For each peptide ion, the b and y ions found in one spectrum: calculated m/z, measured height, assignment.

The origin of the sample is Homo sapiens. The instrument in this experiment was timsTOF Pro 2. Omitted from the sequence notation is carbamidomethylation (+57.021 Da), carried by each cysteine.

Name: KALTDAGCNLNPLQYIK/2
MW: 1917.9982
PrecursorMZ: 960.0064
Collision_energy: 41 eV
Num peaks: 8
529.298 100 b5+
551.319 95 y4+
600.335 55 b6+
657.357 47 b7+
761.456 72 y6+
875.499 72 y7+
1044.514 57 b10+
1158.557 64 b11+

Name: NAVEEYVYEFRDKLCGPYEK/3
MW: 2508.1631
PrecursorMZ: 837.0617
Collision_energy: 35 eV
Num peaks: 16
285.156 100 b3+
414.198 20 b4+
543.241 22 b5+
706.304 36 b6+
753.324 34 y6+
771.375 50 y12++
805.373 23 b7+
852.906 22 y13++
902.440 74 y14++
968.436 22 b8+
983.972 46 y15++
994.503 25 y8+
1048.493 33 y16++
1113.015 98 y17++
1162.549 44 y18++
1198.067 20 y19++

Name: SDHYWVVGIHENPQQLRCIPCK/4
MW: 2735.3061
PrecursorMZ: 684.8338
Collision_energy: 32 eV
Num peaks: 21
339.159 36 y5++
340.125 100 b3+
404.196 57 y3+
472.717 81 b8++
473.752 48 y7++
503.188 32 b4+
597.788 52 b10++
650.337 80 y10++
662.309 58 b11++
689.268 25 b5+
719.331 45 b12++
771.879 41 y12++
788.336 39 b6+
840.409 56 y13++
887.405 39 b7+
925.462 36 y15++
944.426 39 b8+
974.996 47 y16++
1030.508 15 b17++
1057.510 19 b9+
1323.612 30 b11+

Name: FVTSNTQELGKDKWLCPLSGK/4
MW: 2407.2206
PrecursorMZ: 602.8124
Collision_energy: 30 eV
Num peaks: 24
204.134 72 y2+
291.166 68 y3+
404.250 62 y4+
480.752 63 y8++
501.303 64 y5+
544.800 78 y9++
549.267 44 b5+
602.313 78 y10++
603.312 100 b11++
661.334 73 y6+
694.871 81 y12++
751.413 57 y13++
774.418 54 y7+
815.935 57 y14++
874.454 36 b15++
879.964 48 y15++
907.416 47 b8+
930.488 28 y16++
960.497 36 y8+
987.509 35 y17++
1031.025 35 y18++
1081.549 74 y19++
1088.592 28 y9+
1203.619 33 y10+

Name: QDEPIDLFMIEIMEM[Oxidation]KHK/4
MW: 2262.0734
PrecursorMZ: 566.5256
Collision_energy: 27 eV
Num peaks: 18
280.155 69 y4++
284.172 6 y2+
470.188 53 b4+
531.260 71 y8++
587.802 55 y9++
653.322 100 y10++
688.345 63 y5+
698.299 53 b6+
726.856 68 y11++
783.398 52 y12++
811.383 52 b7+
819.385 71 y6+
840.912 63 y13++
932.469 60 y7+
958.452 58 b8+
1061.512 24 y8+
1174.596 24 y9+
1565.789 6 y12+

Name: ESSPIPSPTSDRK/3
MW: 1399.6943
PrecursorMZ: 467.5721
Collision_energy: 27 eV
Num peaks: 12
303.214 53 y2+
352.190 61 y6++
418.241 59 y3+
444.233 100 y8++
500.775 59 y9++
505.273 36 y4+
514.251 30 b5+
549.301 39 y10++
606.321 23 y5+
703.373 73 y6+
790.405 14 y7+
887.458 84 y8+

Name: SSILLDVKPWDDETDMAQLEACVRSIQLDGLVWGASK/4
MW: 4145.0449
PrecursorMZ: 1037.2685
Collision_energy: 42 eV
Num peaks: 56
288.155 13 b3+
305.182 9 y3+
362.203 14 y4+
401.239 38 b4+
514.324 37 b5+
523.287 29 y10++
548.283 19 y5+
587.317 19 y11++
627.840 17 b11++
629.350 31 b6+
643.859 10 y12++
647.351 14 y6+
685.354 15 b12++
687.375 6 y13++
728.419 12 b7+
749.875 23 b13++
760.435 13 y7+
765.425 5 y14++
800.399 20 b14++
814.960 18 y15++
817.457 23 y8+
856.514 45 b8+
857.912 46 b15++
894.975 44 y16++
923.432 20 b16++
930.493 40 y17++
932.484 34 y9+
953.567 9 b9+
958.951 58 b17++
995.015 100 y18++
1022.980 32 b18++
1045.568 33 y10+
1051.557 94 y19++
1079.522 17 b19++
1115.586 43 y20++
1139.646 10 b10+
1144.044 21 b20++
1151.105 53 y21++
1173.626 15 y11+
1179.562 3 b21++
1216.625 10 y22++
1254.673 14 b11+
1259.577 17 b22++
1274.138 10 y23++
1286.710 4 y12+
1309.112 4 b23++
1324.662 21 y24++
1369.700 3 b12+
1373.742 11 y13+
1389.183 12 y25++
1430.678 13 b25++
1446.697 21 y26++
1487.220 14 b26++
1498.742 15 b13+
1551.250 14 b27++
1599.790 4 b14+

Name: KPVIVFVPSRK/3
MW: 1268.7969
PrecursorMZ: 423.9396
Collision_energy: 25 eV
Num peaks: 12
244.153 40 y4++
325.223 23 b3+
390.246 23 y3+
438.307 27 b4+
487.299 100 y4+
537.376 51 b5+
571.358 26 y10++
586.367 17 y5+
684.444 70 b6+
733.436 23 y6+
783.513 19 b7+
832.504 15 y7+

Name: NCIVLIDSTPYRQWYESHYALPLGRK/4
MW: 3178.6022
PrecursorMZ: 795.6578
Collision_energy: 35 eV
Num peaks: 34
275.081 100 b2+
285.690 30 y5++
388.165 97 b3+
487.233 59 b4+
570.372 38 y5+
571.327 18 y10++
600.317 30 b5+
635.849 16 y11++
683.456 29 y6+
713.401 19 b6+
717.380 11 y12++
754.493 55 y7+
810.420 16 y13++
828.428 12 b7+
873.935 21 b14++
874.449 18 y14++
915.460 11 b8+
917.557 37 y8+
952.500 15 y15++
1016.508 9 b9+
1019.988 24 b16++
1054.616 14 y9+
1063.504 17 b17++
1082.558 12 y17++
1113.561 12 b10+
1133.082 13 y18++
1141.648 11 y10+
1176.598 23 y19++
1213.565 11 b19++
1234.111 7 y20++
1270.690 4 y11+
1290.653 12 y21++
1305.626 8 b21++
1347.195 14 y22++

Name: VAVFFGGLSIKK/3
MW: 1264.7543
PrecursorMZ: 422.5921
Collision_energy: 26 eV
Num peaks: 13
275.208 83 y2+
294.708 56 y5++
388.292 41 y3+
417.250 49 b4+
425.263 57 y8++
475.324 46 y4+
548.332 44 y10++
583.850 69 y11++
588.408 29 y5+
645.429 45 y6+
702.451 100 y7+
849.519 39 y8+
996.588 40 y9+

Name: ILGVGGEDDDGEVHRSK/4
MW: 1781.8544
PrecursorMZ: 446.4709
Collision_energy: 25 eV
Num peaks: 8
390.246 69 y3+
497.308 7 b6+
521.749 93 y9++
527.305 46 y4+
579.263 100 y10++
700.805 60 y13++
741.378 47 b8+
812.437 78 y7+

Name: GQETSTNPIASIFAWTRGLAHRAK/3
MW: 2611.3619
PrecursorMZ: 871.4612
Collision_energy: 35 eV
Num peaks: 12
416.178 43 b4+
503.210 40 b5+
604.257 62 b6+
695.431 6 y6+
718.300 85 b7+
842.973 54 y15++
948.042 77 y17++
1005.063 6 y18++
1055.587 58 y19++
1099.103 100 y20++
1149.627 63 y21++
1214.148 97 y22++

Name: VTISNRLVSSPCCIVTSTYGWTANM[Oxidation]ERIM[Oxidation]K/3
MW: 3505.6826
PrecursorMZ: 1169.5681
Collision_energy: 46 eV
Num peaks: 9
294.148 100 y2+
314.207 9 b3+
563.333 61 y4+
784.468 10 b7+
839.411 63 y6+
883.536 66 b8+
1057.600 28 b10+
1125.539 50 y9+
1632.751 10 y13+